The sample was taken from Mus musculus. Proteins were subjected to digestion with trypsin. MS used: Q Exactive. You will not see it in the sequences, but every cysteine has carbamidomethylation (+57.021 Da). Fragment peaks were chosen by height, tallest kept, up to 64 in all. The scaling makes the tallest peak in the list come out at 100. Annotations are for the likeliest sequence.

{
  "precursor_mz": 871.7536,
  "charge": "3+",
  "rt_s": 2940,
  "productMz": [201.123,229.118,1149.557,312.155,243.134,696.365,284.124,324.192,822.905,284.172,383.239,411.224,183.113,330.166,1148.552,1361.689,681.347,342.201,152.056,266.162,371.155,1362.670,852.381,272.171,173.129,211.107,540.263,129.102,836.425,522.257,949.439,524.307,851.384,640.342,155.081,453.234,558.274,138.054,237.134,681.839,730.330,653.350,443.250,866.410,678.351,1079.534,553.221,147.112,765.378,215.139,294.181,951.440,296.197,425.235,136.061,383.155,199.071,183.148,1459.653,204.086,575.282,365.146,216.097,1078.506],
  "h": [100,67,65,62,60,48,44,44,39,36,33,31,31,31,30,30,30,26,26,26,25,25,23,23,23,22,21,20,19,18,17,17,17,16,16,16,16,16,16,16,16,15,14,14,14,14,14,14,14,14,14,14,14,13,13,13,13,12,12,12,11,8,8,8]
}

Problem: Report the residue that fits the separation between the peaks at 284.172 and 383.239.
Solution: The match is valine (V): gap 99.067, residue mass 99.068.

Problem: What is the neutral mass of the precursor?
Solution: Neutral mass: 2612.239 Da; formula: (m/z − 1.00728) × 3.

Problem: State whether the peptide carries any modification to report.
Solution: Yes, specifically phosphorylation on S18.

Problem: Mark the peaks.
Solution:
147.112: y1
284.172: y2
383.239: y3
696.365: y6
1459.653: y13
730.330: y13(2+)
229.118: b2
342.201: b3
558.274: b5
129.102: y1-H2O
266.162: y2-H2O
678.351: y6-H2O
836.425: y8-H3PO4
1361.689: y13-H3PO4
681.347: y13-H3PO4(2+)
822.905: y16-H3PO4(2+)
866.410: y17-H3PO4(2+)
211.107: b2-H2O
324.192: b3-H2O
453.234: b4-H2O
540.263: b5-H2O
653.350: b6-H2O
201.123: a2
155.081: internal PG
215.139: internal LE-CO
237.134: internal VH
243.134: internal LE
284.124: internal PGE
312.155: internal LES-H2O
330.166: internal LES
371.155: internal SPGE
443.250: internal LESI
553.221: internal PGEPGD

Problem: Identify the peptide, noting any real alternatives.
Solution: EVLESILSPGEPGDQKAS[+79.9663]PTDVHK
Chance of being right: 0.99